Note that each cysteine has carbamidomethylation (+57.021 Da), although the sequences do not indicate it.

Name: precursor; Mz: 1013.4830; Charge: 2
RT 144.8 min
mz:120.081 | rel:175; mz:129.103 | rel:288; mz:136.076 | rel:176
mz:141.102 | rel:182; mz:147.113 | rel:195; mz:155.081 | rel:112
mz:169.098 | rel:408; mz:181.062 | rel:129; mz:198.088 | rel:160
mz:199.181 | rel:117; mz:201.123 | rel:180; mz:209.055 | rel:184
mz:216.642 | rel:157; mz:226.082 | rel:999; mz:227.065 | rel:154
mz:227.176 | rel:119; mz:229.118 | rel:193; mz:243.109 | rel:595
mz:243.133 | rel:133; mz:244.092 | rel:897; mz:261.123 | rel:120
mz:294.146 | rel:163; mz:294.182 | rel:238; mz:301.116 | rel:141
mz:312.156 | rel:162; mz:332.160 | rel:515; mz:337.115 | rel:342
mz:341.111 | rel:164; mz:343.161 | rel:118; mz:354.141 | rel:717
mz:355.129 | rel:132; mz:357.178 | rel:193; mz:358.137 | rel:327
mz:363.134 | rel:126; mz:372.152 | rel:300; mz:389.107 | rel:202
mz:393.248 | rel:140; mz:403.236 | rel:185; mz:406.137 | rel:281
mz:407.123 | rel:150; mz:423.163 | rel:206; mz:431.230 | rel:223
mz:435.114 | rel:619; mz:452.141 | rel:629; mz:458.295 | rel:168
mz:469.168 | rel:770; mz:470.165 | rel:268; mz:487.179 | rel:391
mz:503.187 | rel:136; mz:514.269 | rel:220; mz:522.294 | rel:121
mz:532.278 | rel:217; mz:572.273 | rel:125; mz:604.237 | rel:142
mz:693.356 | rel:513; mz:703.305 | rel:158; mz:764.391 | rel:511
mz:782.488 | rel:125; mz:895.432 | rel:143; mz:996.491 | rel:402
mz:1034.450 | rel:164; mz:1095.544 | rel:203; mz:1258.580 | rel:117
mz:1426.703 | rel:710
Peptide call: ENQDLPAYVTMAGNEVFK
P(correct): 99%
Elemental formula: C89H136N22O30S; Backbone bonds with an ion: 13 of 17; Source protein: Beta-ketoacyl-[acyl-carrier-protein] synthase III (fabH, B4ETC7)
Fragment ions:
y1	147.113
y2	294.182
y3	393.248
y4	522.294
y6	693.356
y7	764.391
y8	895.432
y9	996.491
y10	1095.544
y13	1426.703
b2	244.092
b3	372.152
b4	487.179
y1-H2O	129.103
b2-H2O	226.082
b2-NH3	227.065
b3-H2O	354.141
b3-NH3	355.129
b4-H2O	469.168
int PA-CO	141.102
int PA	169.098
int VT	201.123
int DL	229.118
int NQ	243.109
int GNE	301.116
int PAY	332.160
int NEV	343.161
int QDL	357.178
int NQD	358.137
int PAYV	431.230
int PAYVT	532.278
immonium F	120.081
immonium Y	136.076

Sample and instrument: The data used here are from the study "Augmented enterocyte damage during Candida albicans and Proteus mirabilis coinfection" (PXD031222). The study's record names Candida albicans and Proteus mirabilis HI4320. Experimental condition: strain: HI4320; medium: KBM cell culture medium; treatment: none (unconditioned medium); time: 5 h. The peptides come from proteins digested with trypsin. MS used: Q Exactive HF.